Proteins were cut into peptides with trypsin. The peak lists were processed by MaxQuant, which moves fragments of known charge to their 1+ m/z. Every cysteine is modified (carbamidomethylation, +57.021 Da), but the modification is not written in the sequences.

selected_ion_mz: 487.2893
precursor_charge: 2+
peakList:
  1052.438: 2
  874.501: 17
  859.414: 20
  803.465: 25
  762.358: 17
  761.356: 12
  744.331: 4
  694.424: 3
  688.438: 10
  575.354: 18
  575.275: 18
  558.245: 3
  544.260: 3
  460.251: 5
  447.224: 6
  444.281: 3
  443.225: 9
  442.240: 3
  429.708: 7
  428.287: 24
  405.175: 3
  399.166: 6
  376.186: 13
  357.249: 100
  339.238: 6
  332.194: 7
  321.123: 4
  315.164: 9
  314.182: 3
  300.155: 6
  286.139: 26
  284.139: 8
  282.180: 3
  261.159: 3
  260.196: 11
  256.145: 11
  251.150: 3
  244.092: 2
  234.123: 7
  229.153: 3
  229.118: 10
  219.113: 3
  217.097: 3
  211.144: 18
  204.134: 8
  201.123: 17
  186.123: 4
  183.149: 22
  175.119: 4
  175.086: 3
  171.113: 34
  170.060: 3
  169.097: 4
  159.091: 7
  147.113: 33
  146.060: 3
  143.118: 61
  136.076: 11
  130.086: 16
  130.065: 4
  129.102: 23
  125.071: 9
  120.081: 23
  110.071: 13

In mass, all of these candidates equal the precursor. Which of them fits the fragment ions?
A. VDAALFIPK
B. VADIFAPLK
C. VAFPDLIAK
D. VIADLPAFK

(B)

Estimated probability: 0.99
Peak identities: 147.113: y1; 260.196: y2; 357.249: y3; 428.287: y4; 575.354: y5; 688.438: y6; 803.465: y7; 874.501: y8; 171.113: b2; 286.139: b3; 129.102: y1-H2O; 130.086: y1-NH3; 339.238: y3-H2O; 143.118: a2; 169.097: AP internal; 183.149: PL-CO internal; 201.123: DI-CO internal; 211.144: PL internal; 219.113: FA internal; 229.118: DI internal; 261.159: IF internal; 282.180: APL internal; 300.155: ADI internal; 332.194: IFA internal; 376.186: DIF internal; 447.224: ADIF internal; 120.081: imm(F)